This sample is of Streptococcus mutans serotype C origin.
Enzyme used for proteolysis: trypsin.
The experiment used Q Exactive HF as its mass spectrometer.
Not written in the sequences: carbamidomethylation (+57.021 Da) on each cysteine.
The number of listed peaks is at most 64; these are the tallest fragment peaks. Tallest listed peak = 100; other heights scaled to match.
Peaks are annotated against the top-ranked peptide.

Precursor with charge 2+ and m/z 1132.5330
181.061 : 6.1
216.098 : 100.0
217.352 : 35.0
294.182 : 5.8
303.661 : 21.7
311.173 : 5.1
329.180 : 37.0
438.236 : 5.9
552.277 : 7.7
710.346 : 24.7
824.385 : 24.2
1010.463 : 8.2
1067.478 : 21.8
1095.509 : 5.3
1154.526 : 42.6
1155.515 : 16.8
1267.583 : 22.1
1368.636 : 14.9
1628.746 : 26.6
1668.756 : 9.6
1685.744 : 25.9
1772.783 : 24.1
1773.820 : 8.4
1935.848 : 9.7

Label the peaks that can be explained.
294.182 is y2 | 438.236 is y4 | 552.277 is y5 | 710.346 is y7 | 824.385 is y8 | 1010.463 is y9 | 1067.478 is y10 | 1154.526 is y11 | 1267.583 is y12 | 1368.636 is y13 | 1628.746 is y15 | 1772.783 is y17 | 1935.848 is y18 | 216.098 is b2 | 329.180 is b3 | 1668.756 is y16-NH3 | 311.173 is b3-H2O

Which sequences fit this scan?
SQIYSGPYTLSGWNGTNGSFK (very high)

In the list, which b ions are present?
b2 and b3.

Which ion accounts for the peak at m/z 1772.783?
The peak at m/z 1772.783 is y17: the last 17 residues (SGPYTLSGWNGTNGSFK), charge 1+.